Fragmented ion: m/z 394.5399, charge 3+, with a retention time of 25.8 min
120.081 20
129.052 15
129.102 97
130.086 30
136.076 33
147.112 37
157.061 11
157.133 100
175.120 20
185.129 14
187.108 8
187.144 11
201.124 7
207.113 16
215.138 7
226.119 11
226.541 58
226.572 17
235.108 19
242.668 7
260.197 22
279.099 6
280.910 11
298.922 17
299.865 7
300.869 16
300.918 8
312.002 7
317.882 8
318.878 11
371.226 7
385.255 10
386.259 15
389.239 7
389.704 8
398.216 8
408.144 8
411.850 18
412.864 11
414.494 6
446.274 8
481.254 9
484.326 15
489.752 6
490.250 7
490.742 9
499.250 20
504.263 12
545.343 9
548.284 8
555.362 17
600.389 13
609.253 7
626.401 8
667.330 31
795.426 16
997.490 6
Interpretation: ALSDKYDELK, secure, 99%
Elemental formula: C52H84N12O19; Calculated mass: 1180.5976 Da; Matched intensity: 47%; Bonds covered: 7 of 9; Stretches of unproven order: A1-L2, S3-D4
Fragment ions: 129.102 y1-H2O, 130.086 y1-NH3, 136.076 immonium Y, 147.112 y1, 157.133 a2, 185.129 b2, 260.197 y2, 371.226 y3-H2O, 389.239 y3, 389.704 y6-NH3^2, 398.216 y6^2, 499.250 y8^2, 504.263 y4, 667.330 y5, 795.426 y6, 997.490 y8

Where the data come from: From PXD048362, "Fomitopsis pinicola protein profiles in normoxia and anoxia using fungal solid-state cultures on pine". Species of origin: Fomitopsis pinicola. The protease used was trypsin. Which instrument? Orbitrap Exploris 480.